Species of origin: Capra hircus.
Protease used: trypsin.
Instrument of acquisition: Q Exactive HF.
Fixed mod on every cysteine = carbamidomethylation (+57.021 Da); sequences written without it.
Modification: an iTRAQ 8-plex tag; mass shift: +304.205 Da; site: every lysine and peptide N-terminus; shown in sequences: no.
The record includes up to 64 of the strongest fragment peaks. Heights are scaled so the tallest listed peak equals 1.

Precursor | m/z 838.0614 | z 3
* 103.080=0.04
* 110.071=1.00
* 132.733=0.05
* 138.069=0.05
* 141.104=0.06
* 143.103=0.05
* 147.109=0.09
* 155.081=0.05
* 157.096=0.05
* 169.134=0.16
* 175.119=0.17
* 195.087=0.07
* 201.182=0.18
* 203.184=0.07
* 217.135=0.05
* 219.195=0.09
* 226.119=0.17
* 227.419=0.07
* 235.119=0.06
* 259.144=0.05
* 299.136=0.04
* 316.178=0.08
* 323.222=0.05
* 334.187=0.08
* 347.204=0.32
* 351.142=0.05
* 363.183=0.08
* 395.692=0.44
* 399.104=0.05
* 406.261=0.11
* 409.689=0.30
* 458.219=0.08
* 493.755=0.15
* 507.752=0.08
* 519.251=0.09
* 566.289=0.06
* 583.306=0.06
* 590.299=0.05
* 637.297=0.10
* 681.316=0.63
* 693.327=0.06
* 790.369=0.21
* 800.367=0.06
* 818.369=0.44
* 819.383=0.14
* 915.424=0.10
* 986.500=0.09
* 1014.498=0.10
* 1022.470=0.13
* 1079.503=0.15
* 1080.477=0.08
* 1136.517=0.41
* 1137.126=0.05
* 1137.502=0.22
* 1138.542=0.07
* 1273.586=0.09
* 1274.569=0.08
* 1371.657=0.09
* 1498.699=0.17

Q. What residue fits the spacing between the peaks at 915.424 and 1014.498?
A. gap=99.074; residue=valine (V); residue mass=99.068

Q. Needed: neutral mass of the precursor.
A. 2511.162 Da, from (m/z − 1.00728) × 3.

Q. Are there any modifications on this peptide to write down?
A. No modification to report.

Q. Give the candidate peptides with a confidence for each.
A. TCDHPVPQHGGPFCVGDATR - 99%

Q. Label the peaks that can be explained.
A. 110.07 H immonium | 155.08 int. GP | 157.10 int. VG | 175.12 y1 | 195.09 int. HG | 226.12 int. PQ | 235.12 int. HP | 259.14 y2-17 | 334.19 int. HPV | 347.20 y3 | 406.26 b1 | 409.69 b4(2+) | 458.22 b5(2+) | 507.75 b6(2+) | 519.25 y5 | 566.29 b2 | 637.30 y12(2+) | 681.32 b3 | 790.37 y15-18(2+) | 800.37 b4-18 | 818.37 b4 | 915.42 b5 | 986.50 a6 | 1014.50 b6 | 1022.47 y9 | 1079.50 y10 | 1136.52 y11 | 1273.59 y12 | 1498.70 y14

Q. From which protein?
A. Complement factor properdin (CFP, A0A452FGS4), residues 295 to 314.

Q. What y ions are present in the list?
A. y1, y3, y5, y9, y10, y11, y12 and y14.